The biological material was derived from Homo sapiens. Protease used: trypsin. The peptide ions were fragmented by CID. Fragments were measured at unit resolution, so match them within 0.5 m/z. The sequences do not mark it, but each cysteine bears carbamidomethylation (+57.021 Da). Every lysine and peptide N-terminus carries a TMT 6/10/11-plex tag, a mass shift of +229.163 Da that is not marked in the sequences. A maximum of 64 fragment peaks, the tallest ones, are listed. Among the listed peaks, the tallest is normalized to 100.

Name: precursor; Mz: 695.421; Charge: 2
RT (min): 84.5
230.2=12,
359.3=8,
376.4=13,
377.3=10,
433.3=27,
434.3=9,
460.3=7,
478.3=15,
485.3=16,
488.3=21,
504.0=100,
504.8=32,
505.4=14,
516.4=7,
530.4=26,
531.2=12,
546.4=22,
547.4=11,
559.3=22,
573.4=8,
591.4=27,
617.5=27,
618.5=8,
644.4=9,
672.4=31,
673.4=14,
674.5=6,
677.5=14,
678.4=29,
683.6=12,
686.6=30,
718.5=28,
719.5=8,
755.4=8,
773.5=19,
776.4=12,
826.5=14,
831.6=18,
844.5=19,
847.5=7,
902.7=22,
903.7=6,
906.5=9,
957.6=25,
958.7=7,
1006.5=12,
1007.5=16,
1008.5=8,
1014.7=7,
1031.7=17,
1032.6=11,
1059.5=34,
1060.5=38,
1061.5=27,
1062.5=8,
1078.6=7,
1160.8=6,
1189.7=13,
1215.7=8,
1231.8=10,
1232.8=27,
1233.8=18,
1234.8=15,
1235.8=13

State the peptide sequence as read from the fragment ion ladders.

The precursor at m/z 695.421 with charge 2+ has a neutral mass of 1388.827 Da.

For the y series, read from the C-terminus and start from water plus a proton (19.018):
y1 376.4: +357.4 = K(+229.16)
y2 433.3: +56.9 = G
y3 546.4: +113.1 = L/I
y4 617.5: +71.1 = A
y5 718.5: +101.0 = T
y6 831.6: +113.1 = L/I
y7 902.7: +71.1 = A
y8 1031.7: +129.0 = E
The last y ion falls 358.1 short of MH+, which corresponds to E with the terminal +229.16

b ladder (N-terminus first), start = proton (1.007):
b2 488.3: +487.3 = possibly E + E, after taking off the terminal +229.16
b3 559.3: +71.0 = A
b4 672.4: +113.1 = L/I
b5 773.5: +101.1 = T
b6 844.5: +71.0 = A
b7 957.6: +113.1 = L/I
MH+ - H2O - last b ion: 414.2 = tentatively G + K(+229.16), order unknown

The peptide assignment is EEALTALGK, for which the calculated mass is 1388.828 Da. The ladders do not distinguish L from I.

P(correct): 0.99
Peaks accounted for: 376.4 -> y1; 433.3 -> y2; 434.3 -> y2 isotope; 460.3 -> a2; 488.3 -> b2; 516.4 -> y8(2+); 546.4 -> y3; 559.3 -> b3; 617.5 -> y4; 618.5 -> y4 isotope; 644.4 -> a4; 672.4 -> b4; 673.4 -> b4 isotope; 686.6 -> precursor-18(2+); 718.5 -> y5; 719.5 -> y5 isotope; 755.4 -> b5-18; 773.5 -> b5; 826.5 -> b6-18; 831.6 -> y6; 844.5 -> b6; 902.7 -> y7; 903.7 -> y7 isotope; 957.6 -> b7; 958.7 -> b7 isotope; 1031.7 -> y8; 1032.6 -> y8 isotope